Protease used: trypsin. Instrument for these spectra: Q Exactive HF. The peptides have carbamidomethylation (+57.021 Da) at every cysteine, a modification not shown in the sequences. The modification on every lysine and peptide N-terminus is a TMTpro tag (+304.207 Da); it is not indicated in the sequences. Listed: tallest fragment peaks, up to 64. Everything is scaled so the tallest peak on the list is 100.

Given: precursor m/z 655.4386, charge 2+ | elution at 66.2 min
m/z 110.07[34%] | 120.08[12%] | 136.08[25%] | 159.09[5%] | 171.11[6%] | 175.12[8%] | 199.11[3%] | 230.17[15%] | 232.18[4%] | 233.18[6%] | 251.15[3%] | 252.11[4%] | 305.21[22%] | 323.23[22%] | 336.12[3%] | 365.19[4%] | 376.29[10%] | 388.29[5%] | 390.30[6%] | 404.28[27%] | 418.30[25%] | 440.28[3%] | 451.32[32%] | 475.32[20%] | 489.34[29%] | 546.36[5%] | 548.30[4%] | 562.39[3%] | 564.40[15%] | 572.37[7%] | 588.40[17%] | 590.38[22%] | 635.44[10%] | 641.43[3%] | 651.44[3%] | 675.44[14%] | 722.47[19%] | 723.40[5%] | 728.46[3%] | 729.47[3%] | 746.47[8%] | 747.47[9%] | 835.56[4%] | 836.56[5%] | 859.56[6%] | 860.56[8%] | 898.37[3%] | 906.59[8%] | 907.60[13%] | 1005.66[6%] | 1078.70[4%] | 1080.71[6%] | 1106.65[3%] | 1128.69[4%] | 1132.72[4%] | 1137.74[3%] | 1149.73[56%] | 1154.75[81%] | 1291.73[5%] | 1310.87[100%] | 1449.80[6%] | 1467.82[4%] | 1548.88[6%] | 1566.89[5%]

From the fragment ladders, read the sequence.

The precursor at m/z 655.4386, charge 2+, has a neutral mass of 1308.863 Da.

Reading from the C-terminal end, the y series starts at water plus a proton (19.018):
y1 451.32: +432.30 = K(+304.21)
y2 564.40: +113.08 = L/I
y3 635.44: +71.04 = A
y4 722.47: +87.03 = S
y5 835.56: +113.09 = L/I
y6 906.59: +71.03 = A
Gap from the last y ion to MH+: 403.28 = V with the terminal +304.21

b fragments, read from the N-terminus, starting with one proton (1.007):
b1 404.28: +403.27 = V with the terminal +304.21
b2 475.32: +71.04 = A
b3 588.40: +113.08 = L/I
b4 675.44: +87.04 = S
b5 746.47: +71.03 = A
b6 859.56: +113.09 = L/I
From the end of the b ladder to the whole peptide (MH+, less water): 432.30 = K(+304.21)

Spectrum assigned to VALSALK (calc. 1308.863 Da). Caveat: nothing in these steps tells L from I.

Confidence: 99%
Fragment ions: 305.21: cleaved tag; 376.29: a1; 404.28: b1; 451.32: y1; 475.32: b2; 564.40: y2; 588.40: b3; 635.44: y3; 675.44: b4; 722.47: y4; 728.46: b5-18; 746.47: b5; 835.56: y5; 859.56: b6; 906.59: y6